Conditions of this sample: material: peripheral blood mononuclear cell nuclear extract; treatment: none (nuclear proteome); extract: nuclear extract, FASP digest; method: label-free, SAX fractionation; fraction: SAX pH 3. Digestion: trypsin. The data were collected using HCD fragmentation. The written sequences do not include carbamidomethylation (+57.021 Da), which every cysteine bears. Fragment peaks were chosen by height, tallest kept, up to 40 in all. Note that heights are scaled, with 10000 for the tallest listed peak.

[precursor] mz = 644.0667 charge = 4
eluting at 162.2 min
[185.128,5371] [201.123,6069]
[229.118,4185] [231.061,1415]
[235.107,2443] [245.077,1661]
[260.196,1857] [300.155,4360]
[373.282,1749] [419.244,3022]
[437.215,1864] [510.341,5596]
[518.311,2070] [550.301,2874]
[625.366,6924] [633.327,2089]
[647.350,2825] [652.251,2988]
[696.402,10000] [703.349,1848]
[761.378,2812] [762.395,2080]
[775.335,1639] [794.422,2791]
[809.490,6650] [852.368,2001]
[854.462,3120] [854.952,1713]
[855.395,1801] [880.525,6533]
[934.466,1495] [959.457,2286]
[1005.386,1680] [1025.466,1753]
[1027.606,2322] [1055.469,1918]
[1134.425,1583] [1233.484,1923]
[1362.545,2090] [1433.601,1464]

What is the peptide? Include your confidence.
LADIDKDGMLDDDEFALAN(+0.98)HLIK
Confidence: confident, 99%

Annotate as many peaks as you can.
{"y2": 260.196, "y3": 373.282, "y4": 510.341, "y5": 625.366, "y6": 696.402, "y7": 809.490, "y8": 880.525, "b2": 185.128, "b3": 300.155, "b9": 959.457, "internal DI-CO": 201.123, "internal DI": 229.118, "internal DD": 231.061, "internal DE": 245.077, "internal LAN(+0.98)H": 437.215}

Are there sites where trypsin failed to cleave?
1, on the C-terminal side of K6.